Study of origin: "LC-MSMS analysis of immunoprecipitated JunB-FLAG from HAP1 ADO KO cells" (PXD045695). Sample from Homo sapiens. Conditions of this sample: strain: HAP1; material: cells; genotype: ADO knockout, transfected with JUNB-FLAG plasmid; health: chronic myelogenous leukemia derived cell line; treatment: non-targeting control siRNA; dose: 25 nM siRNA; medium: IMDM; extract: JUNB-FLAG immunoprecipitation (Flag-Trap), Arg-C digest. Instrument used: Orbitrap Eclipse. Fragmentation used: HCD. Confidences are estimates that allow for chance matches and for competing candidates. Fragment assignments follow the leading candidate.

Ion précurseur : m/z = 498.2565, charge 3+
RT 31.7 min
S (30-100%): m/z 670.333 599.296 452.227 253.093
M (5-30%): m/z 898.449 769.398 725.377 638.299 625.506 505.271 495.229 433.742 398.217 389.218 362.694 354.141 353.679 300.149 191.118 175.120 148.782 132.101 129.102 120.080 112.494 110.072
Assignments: 175.120 y1 +R | 452.227 y3 +YN | 599.296 y4 +F | 300.149 y4^2 | 670.333 y5 +A | 769.398 y6 +V | 898.449 y7 +E | 253.093 b2 +DH | 354.141 b3 +T | 353.679 b6-18^2 | 110.072 immonium H | 120.080 immonium F
Suggested sequence: DHTLKEVAFYNR - high, 99%
Modifications: none; Chemical formula: C67H101N19O20; Precursor mass error: +0.4 ppm; Bond coverage: 8 of 11; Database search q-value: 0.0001; Protein: Cytoplasmic tRNA 2-thiolation protein 2 (CTU2, Q2VPK5); Location: 309-320; Neutral mass: 1491.748 Da; Order not shown by the fragments: D1-H2, L4-K5, Y10-N11